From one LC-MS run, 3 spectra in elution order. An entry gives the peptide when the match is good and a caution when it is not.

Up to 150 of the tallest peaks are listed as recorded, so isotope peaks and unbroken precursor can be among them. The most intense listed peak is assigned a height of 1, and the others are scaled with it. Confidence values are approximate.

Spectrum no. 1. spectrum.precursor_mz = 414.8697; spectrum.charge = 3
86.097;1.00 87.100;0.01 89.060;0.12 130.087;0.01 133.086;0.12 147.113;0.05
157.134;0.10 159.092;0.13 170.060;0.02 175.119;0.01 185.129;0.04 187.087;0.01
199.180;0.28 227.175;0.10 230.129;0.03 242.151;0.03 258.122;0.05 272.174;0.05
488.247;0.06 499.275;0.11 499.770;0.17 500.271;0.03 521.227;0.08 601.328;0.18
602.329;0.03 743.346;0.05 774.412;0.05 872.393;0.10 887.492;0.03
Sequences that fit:
- IAWEC[+57.0215]DHALK 75%
Observed mass: 1241.587 Da
Marked peaks: 86.097 = imm(L/I) | 159.092 = imm(W) | 157.134 = a2 | 872.393 = y7 | 521.227 = y8-NH3 2+ | 147.113 = y1 | 258.122 = AW internal | 743.346 = y6 | 185.129 = b2 | 230.129 = AW-CO internal | 130.087 = y1-NH3 | 87.100 = imm(L/I) iso1

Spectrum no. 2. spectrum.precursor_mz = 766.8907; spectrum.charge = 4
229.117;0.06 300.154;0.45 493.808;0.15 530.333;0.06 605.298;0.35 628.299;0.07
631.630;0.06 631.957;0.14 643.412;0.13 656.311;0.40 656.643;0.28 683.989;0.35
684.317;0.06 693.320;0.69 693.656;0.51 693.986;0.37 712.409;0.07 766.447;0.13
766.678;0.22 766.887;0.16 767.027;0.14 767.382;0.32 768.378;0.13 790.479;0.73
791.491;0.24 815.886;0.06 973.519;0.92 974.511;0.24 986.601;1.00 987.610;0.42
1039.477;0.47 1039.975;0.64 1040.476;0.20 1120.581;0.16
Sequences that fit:
- RQDLDVLC[+57.0215]EHGIGHFDGQPVFLLELR picked at isotope +1 65%
- RQDLDVLC[+57.0215]EHGIGHFDGEPVFLLELR 25%
Another sequence also explains some of the peaks.
Observed mass: 3063.534 Da (M+1 peak)
Marked peaks, assuming the first: 986.601 = y8 | 790.479 = y6 | 693.320 = b18 3+ | 1039.975 = b18 2+ iso1 | 693.656 = b18 3+ iso1 | 1039.477 = b18 2+ | 987.610 = y8 iso1 | 693.986 = b18 3+ iso2 | 1040.476 = b18 2+ iso2 | 493.808 = y8 2+ | 643.412 = y5 | 628.299 = b5 | 631.630 = b16 3+ | 229.117 = DL internal | 530.333 = y4 | 815.886 = b14 2+

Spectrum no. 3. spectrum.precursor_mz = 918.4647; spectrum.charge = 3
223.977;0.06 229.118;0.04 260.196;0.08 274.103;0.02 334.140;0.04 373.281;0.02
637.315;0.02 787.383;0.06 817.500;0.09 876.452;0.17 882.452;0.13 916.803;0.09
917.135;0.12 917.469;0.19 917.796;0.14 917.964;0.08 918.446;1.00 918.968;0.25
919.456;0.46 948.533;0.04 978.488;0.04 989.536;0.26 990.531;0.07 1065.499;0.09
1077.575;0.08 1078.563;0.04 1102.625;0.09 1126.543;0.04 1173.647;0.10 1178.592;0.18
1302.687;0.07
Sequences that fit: no peptide assigned
Observed mass: 2752.372 Da
Seems to contain ions of: AIVHPATGEILAEC[+57.0215]NTEMTTELLIK [z=3] - 260.196 = y2 | 373.281 = y3 | 817.500 = y7 | 876.452 = b9 | 989.536 = b10 | 1102.625 = b11

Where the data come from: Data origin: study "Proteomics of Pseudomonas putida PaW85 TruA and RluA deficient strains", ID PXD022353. Species of origin: Pseudomonas putida KT2440. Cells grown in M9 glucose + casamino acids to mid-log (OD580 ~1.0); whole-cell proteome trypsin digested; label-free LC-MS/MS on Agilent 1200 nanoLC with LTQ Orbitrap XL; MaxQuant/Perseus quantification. Recorded for this sample: strain: PaW85 (KT2440 isogenic); material: whole cells; genotype: wild type; medium: M9 glucose + casamino acids; time: mid-log phase. The peptides come from proteins digested with trypsin. MS used: LTQ Orbitrap XL.